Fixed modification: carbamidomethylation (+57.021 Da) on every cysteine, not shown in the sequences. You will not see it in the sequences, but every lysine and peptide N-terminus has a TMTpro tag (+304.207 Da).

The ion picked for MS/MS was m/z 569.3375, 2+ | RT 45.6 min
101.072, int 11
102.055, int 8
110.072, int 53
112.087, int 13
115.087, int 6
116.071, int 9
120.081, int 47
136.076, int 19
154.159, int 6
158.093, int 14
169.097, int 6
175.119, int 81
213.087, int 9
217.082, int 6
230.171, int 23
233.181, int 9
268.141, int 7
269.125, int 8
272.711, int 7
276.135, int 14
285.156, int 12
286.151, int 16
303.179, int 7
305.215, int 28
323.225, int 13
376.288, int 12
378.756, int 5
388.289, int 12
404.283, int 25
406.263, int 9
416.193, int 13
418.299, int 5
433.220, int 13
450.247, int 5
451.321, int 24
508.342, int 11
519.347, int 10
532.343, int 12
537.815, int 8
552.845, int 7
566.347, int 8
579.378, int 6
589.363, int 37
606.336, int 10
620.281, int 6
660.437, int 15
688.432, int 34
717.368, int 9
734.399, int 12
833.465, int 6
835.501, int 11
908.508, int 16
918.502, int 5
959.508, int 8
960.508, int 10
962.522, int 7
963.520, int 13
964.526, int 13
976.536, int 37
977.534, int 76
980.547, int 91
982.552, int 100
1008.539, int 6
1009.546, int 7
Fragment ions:
m/z 175.119: y1
m/z 120.081: F immonium
m/z 589.363: b3
m/z 688.432: b4
m/z 305.215: tag ion
m/z 404.283: b1
m/z 286.151: y2-NH3
m/z 660.437: a4
m/z 158.093: y1-NH3
m/z 433.220: y3-NH3
m/z 112.087: R-NH3 immonium
m/z 734.399: y6
m/z 285.156: int QGV
m/z 532.343: b2
m/z 376.288: a1
m/z 835.501: b5
m/z 101.072: Q immonium
m/z 606.336: y5
m/z 717.368: y6-NH3
m/z 303.179: y2
m/z 450.247: y3
Peptide: VQGVFQR
Reliability: firm, 99%
Also possible: none
PTMs: only the fixed ones
Elemental formula: C45[13C]7H85N13[15N]2O13
Monoisotopic mass: 1136.6627 Da
Error: -2.0 ppm
Cleavages seen: 6 of 6
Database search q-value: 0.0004
Protein: U3 small nucleolar RNA-associated protein 6 homolog (UTP6, Q9NYH9)
Species: Homo sapiens
Precursor neutral mass: 1136.660 Da
Order not shown by the fragments: none

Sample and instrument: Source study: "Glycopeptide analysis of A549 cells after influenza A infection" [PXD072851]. Conditions of this sample: organism: Homo sapiens; influenza A virus; strain: A549; material: cells; fraction: F13. The peptides come from proteins digested with trypsin. Acquired with HCD fragmentation.